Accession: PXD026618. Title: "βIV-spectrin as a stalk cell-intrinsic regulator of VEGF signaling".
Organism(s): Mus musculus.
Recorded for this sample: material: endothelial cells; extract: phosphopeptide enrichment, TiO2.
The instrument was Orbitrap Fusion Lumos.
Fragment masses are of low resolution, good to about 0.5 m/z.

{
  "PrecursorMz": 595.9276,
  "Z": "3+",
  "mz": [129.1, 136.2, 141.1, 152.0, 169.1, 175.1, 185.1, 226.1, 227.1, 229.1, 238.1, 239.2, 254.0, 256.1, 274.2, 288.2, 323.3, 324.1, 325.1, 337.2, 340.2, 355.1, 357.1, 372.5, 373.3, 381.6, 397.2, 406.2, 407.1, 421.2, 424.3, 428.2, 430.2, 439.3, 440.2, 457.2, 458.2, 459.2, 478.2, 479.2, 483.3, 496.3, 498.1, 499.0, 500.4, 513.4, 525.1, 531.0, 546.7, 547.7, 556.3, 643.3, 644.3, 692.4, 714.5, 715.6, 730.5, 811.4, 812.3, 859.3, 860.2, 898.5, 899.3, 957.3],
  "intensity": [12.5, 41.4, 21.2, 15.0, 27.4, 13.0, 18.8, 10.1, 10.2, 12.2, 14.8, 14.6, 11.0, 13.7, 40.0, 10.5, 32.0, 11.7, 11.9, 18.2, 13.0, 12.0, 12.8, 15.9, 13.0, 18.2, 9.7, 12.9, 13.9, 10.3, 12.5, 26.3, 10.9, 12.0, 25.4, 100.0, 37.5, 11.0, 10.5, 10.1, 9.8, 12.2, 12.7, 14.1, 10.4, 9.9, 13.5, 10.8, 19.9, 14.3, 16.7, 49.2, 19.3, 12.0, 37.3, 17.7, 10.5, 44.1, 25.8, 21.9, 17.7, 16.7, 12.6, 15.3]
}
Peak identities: 129.1 -> a1, 136.2 -> b2++, 175.1 -> y1, 229.1 -> y4++, 340.2 -> b3-H3PO4, 406.2 -> y8++, 439.3 -> b8-H3PO4++ or y4-H2O, 440.2 -> y4-NH3, 457.2 -> y4, 458.2 -> y4 M+1, 525.1 -> b4, 556.3 -> y5, 643.3 -> y6, 644.3 -> y6 M+1, 714.5 -> y7, 715.6 -> y7 M+1, 811.4 -> y8, 812.3 -> y8 M+1, 898.5 -> y9, 957.3 -> b8-H2O
Top candidate: RNS[Phospho]SS[Phospho]PVSPASVPGQR
Estimated confidence: 65%
Alternatives: RNSS[Phospho]S[Phospho]PVSPASVPGQR [20%]; RNS[Phospho]S[Phospho]SPVSPASVPGQR [5%]
The peaks do not settle the modification site.
Protein match: Probable E3 ubiquitin-protein ligase IRF2BPL (Irf2bpl, Q8K3X4) | Protein's organism: Mus musculus